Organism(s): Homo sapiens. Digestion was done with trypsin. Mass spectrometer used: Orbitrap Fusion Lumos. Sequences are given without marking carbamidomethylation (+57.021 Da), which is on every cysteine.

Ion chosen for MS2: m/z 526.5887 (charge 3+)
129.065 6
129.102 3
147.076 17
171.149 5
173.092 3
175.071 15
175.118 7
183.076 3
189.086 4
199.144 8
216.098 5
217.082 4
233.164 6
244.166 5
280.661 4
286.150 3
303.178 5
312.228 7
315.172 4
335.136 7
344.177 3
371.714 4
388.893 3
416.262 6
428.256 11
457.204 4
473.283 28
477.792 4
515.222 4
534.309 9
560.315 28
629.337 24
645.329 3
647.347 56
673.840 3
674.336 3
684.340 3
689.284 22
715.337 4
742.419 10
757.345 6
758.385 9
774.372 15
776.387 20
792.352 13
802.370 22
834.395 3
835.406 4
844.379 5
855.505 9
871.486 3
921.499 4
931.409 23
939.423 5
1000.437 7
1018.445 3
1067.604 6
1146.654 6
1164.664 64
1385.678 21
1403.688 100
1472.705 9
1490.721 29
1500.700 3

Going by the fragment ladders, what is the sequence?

The precursor ion at m/z 526.5887 carries charge 3+, so its neutral mass is 1576.744 Da.

y series, read from the C-terminus, starting from water plus a proton (19.018):
y1 175.118: +156.100 = R
y2 303.178: +128.060 = Q
y3 416.262: +113.084 = L/I
y4 473.283: +57.021 = G
y5 560.315: +87.032 = S
y6 647.347: +87.032 = S
y7 776.387: +129.040 = E
y? 1403.688: +627.301 = unidentified residues
y? 1490.721: +87.033 = S
From the last y ion to the intact peptide (MH+): 87.03 = S

With a proton (1.007) as the starting point, the b ladder from the N-terminus reads:
b2 175.071: +174.064 = a gap consistent with S + S
b? 689.284: +514.213 = unidentified residues
b? 802.370: +113.086 = L/I
b? 931.409: +129.039 = E
b? 1018.445: +87.036 = S

Partial sequence: SS<514.213>LESSGLQR. Each L may be isoleucine.

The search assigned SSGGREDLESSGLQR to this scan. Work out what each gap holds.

GGRED accounts for the 514.213 gap (calc. 514.214).
Whole peptide: calculated 1576.744 Da, measured 1576.744.

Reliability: 99%
Peak assignments: 175.118 (y1+), 303.178 (y2+), 416.262 (y3+), 473.283 (y4+), 560.315 (y5+), 280.661 (y5++), 647.347 (y6+), 776.387 (y7+), 645.329 (y11++), 673.840 (y12++), 1403.688 (y13+), 1490.721 (y14+), 175.071 (b2+), 689.284 (b7+), 802.370 (b8+), 931.409 (b9+), 1018.445 (b10+), 286.150 (y2-NH3+), 629.337 (y6-H2O+), 315.172 (y6-H2O++), 758.385 (y7-H2O+), 1385.678 (y13-H2O+), 1472.705 (y14-H2O+), 457.204 (b9-H2O++), 1000.437 (b10-H2O+), 147.076 (a2+), 774.372 (a8+), 189.086 (internal ES-CO), 217.082 (internal ES)